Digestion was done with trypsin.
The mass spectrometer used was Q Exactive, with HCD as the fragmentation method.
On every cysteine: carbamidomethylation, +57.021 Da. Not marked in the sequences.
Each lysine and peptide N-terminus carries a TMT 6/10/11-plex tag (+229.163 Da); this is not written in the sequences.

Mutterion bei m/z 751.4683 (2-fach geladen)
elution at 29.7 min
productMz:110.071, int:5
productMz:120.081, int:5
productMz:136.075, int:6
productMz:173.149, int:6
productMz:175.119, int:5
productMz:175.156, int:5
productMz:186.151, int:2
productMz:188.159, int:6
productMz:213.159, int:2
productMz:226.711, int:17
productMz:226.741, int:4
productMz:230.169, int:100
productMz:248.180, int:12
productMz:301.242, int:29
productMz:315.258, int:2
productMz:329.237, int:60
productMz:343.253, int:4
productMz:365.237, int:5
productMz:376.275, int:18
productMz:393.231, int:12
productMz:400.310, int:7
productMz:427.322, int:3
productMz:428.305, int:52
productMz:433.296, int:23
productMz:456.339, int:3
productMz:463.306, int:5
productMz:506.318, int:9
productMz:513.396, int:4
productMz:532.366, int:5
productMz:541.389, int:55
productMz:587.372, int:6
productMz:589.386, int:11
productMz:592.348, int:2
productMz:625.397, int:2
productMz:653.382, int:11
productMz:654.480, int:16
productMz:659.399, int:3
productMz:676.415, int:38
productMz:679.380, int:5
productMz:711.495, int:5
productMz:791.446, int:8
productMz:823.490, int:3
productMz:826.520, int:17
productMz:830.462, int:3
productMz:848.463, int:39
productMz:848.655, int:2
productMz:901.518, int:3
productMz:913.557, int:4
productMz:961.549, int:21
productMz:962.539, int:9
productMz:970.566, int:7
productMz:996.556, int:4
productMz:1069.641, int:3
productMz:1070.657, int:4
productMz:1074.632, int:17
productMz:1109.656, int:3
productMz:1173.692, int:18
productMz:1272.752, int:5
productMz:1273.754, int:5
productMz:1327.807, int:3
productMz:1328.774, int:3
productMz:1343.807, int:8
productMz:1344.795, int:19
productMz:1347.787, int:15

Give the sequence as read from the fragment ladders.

Precursor m/z = 751.4683, charge = 2+, neutral mass = 1500.922 Da.

The y ladder begins at 19.018 (water plus a proton) and is read from the C-terminus:
y1 376.275: +357.257 = K(+229.16)
y2 433.296: +57.021 = G
y3 532.366: +99.070 = V
y4 589.386: +57.020 = G
y5 676.415: +87.029 = S
y6 791.446: +115.031 = D
y7 848.463: +57.017 = G
y8 961.549: +113.086 = L/I
y9 1074.632: +113.083 = L/I
y10 1173.692: +99.060 = V
Subtract the last y ion from the whole peptide (MH+): 328.24 = V with the terminal +229.16

b ions read from the N-terminal end; the starting point is a proton (1.007):
b1 329.237: +328.230 = V with the terminal +229.16
b2 428.305: +99.068 = V
b3 541.389: +113.084 = L/I
b4 654.480: +113.091 = L/I
b5 711.495: +57.015 = G
b6 826.520: +115.025 = D
b7 913.557: +87.037 = S
b8 970.566: +57.009 = G
b9 1069.641: +99.075 = V
From: last b ion; to: whole peptide (MH+ - H2O); difference: 414.28 = a mass that would fit G + K(+229.16)

This spectrum was matched to VVLIGDSGVGK, which has a computed mass of 1500.928 Da. The steps do not tell L from I, so the letters chosen there are not shown by the ladders.

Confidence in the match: confident, 99%
Annotated peaks: 376.275 y1; 433.296 y2; 532.366 y3; 589.386 y4; 676.415 y5; 791.446 y6; 848.463 y7; 961.549 y8; 1074.632 y9; 1173.692 y10; 329.237 b1; 428.305 b2; 541.389 b3; 654.480 b4; 711.495 b5; 826.520 b6; 913.557 b7; 970.566 b8; 1069.641 b9; 830.462 y7-H2O; 301.242 a1; 400.310 a2; 513.396 a3; 213.159 int. VL; 230.169 whole tag; 962.539 y8 isotope; 1070.657 b9 isotope